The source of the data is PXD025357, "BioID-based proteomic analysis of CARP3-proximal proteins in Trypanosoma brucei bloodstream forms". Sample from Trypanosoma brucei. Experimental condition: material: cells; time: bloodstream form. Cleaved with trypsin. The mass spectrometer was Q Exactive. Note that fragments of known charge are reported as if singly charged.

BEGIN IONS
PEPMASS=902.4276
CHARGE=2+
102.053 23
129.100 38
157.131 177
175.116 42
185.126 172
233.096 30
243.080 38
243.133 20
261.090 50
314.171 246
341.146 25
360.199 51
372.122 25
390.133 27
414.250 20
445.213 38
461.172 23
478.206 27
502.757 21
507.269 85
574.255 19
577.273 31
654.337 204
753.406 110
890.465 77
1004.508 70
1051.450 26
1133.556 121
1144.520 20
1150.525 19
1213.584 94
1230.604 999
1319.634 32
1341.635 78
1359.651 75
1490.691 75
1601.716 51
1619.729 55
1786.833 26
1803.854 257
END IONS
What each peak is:
360.199 y3+ +ANR
507.269 y4+ +F
654.337 y5+ +F
753.406 y6+ +V
890.465 y7+ +H
1004.508 y8+ +N
502.757 y8++
1133.556 y9+ +E
1230.604 y10+ +P
1359.651 y11+ +E
1490.691 y12+ +M
1619.729 y13+ +E
314.171 b3+ +AIE
445.213 b4+ +M
574.255 b5+ +E
1051.450 b9+
1150.525 b10+ +V
1213.584 y10-NH3+
1341.635 y11-H2O+
1601.716 y13-H2O+
1803.854 precursor+
233.096 int. EM-CO
243.080 int. EM-H2O
243.133 int. IE
261.090 int. EM
341.146 int. PEN
372.122 int. EME-H2O
390.133 int. EME
478.206 int. PENH
577.273 int. PENHV
Match: AIEMEPENHVFFANR
Confidence: 99%
Close rivals: none in contention
Mods: none
Elemental formula: C80H118N22O24S
Backbone bonds with an ion: 11 of 14
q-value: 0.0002
Protein match: STI1 domain-containing protein (Tb06.4F7.320, Q585Z8)
Position in protein: 164-178
Species: Trypanosoma brucei
Neutral mass: 1802.841 Da
Residues whose order the peaks leave open: A1-I2, A13-R15